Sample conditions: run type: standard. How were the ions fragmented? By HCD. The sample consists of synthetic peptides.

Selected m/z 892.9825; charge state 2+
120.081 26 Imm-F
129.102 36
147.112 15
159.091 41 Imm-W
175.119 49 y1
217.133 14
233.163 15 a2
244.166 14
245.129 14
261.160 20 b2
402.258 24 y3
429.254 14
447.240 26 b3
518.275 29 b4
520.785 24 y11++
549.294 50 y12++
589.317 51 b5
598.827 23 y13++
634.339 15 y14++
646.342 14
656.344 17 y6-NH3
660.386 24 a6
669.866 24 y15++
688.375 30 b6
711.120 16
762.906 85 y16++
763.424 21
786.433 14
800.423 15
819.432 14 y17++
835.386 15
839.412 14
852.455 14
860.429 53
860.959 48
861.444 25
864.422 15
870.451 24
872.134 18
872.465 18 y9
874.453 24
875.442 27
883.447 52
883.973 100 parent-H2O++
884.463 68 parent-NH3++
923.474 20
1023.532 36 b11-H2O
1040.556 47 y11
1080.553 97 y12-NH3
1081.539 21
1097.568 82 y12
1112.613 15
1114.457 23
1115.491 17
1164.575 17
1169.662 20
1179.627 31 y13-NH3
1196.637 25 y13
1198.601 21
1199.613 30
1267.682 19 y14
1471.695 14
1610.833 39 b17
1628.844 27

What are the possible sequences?
FLWAAVGPAGAAAAEARR
Posterior probability: 99%

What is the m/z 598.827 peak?
m/z 598.827 corresponds to y13++, i.e. the last 13 residues (VGPAGAAAAEARR), charge 2+.

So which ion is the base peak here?
At m/z 883.973 the ion is parent-H2O++, which denotes the whole peptide after loss of water.

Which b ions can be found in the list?
b2, b3, b4, b5, b6 and b17.